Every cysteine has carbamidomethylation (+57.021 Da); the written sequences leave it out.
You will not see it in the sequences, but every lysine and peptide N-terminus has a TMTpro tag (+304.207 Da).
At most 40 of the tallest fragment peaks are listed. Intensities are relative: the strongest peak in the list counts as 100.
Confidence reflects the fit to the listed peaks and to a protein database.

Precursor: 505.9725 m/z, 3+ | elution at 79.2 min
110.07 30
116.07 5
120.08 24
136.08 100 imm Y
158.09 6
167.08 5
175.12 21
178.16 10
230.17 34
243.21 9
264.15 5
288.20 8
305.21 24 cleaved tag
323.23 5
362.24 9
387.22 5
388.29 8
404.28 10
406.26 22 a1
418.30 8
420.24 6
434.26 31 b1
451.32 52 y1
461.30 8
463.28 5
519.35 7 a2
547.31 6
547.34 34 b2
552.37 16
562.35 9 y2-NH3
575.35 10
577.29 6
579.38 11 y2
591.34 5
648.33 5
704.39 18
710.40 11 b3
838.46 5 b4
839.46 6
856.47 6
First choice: EIYQVQK
Confidence in the match: 0.98
Alternative assignments: -
Mods: only the fixed ones | Share of listed intensity explained: 51% | Backbone bonds with an ion: 6 of 6 | Organism: Homo sapiens | Observed mass: 1514.896 Da | Residues whose order the peaks leave open: none

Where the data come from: This sample is of Homo sapiens origin. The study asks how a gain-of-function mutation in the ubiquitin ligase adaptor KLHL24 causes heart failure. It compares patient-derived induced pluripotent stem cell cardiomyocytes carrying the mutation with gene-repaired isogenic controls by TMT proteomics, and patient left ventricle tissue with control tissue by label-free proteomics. Digest: trypsin. The spectra come from Orbitrap Exploris 480, and fragmentation was by HCD.